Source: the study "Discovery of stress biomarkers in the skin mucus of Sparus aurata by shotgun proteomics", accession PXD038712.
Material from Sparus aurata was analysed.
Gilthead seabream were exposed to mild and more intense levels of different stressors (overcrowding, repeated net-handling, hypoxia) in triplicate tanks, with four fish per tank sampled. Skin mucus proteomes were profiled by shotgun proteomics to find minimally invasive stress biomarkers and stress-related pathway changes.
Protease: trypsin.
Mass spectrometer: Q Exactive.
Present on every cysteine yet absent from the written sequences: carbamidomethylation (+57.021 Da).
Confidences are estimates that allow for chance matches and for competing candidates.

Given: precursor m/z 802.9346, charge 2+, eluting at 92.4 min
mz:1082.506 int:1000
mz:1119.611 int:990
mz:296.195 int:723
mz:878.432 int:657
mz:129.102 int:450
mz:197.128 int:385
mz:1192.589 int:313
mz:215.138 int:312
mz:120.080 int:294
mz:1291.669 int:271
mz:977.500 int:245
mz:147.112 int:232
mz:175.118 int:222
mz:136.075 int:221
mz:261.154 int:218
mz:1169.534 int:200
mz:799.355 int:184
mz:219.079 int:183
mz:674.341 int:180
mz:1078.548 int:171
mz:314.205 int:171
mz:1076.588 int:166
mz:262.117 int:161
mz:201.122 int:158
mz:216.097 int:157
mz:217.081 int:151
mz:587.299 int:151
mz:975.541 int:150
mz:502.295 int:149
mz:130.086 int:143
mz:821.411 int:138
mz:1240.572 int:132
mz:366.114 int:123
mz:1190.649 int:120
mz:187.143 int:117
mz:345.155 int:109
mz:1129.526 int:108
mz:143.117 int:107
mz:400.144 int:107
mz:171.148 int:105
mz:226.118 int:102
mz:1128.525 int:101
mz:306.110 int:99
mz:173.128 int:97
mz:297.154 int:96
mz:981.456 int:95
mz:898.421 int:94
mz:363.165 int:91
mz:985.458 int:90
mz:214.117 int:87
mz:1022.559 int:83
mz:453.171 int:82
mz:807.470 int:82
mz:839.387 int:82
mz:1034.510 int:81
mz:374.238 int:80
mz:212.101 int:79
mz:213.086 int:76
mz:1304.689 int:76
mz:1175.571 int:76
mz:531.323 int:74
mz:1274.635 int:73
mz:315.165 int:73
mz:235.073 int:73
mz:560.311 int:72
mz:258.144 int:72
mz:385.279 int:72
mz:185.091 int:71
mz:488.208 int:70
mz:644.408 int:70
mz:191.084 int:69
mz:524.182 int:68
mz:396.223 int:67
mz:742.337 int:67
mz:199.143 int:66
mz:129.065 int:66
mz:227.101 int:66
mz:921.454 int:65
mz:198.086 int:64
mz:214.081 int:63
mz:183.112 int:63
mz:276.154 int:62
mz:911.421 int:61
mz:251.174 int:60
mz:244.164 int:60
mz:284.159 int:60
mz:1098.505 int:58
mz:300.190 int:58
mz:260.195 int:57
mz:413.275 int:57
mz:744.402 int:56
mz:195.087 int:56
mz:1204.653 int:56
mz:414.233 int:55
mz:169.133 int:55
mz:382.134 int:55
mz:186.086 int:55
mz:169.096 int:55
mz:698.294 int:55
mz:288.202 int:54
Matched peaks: 147.112 is y_1 +K, 261.154 is y_2 +N, 374.238 is y_3 +I, 502.295 is y_4 +Q, 674.341 is y_6 +GD, 821.411 is y_7 +F, 878.432 is y_8 +G, 977.500 is y_9 +V, 1078.548 is y_10 +T, 1192.589 is y_11 +N, 1291.669 is y_12 +V, 215.138 is b_2 +LT, 314.205 is b_3 +V, 413.275 is b_4 +V, 129.102 is y_1-H2O, 130.086 is y_1-NH3, 1175.571 is y_11-NH3, 1274.635 is y_12-NH3, 197.128 is b_2-H2O, 296.195 is b_3-H2O, 187.143 is a_2, 385.279 is a_4, 258.144 is internal TVG, 262.117 is internal GFG, 297.154 is internal VNT-H2O, 300.190 is internal TVV, 315.165 is internal VNT, 414.233 is internal TVVN, 120.080 is imm F
Leading candidate: LTVVNTVGFGDQINK
P(correct): 0.99
Modifications: none
Theoretical neutral mass: 1603.8570 Da
Error: -1.4 ppm
Cleavages seen: 12 of 14
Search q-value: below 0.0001
Order not shown by the fragments: L1-T2, G10-D11
Probably co-isolated: MSM(+15.99)ASPSVGSMFMAR/2 at m/z 803.35, with 175.118 is y_1, 219.079 is b_2, 366.114 is b_3, 524.182 is b_5, 742.337 is y_6, 799.355 is y_7, 898.421 is y_8, 985.458 is y_9, 1082.506 is y_10, 1169.534 is y_11, 1240.572 is y_12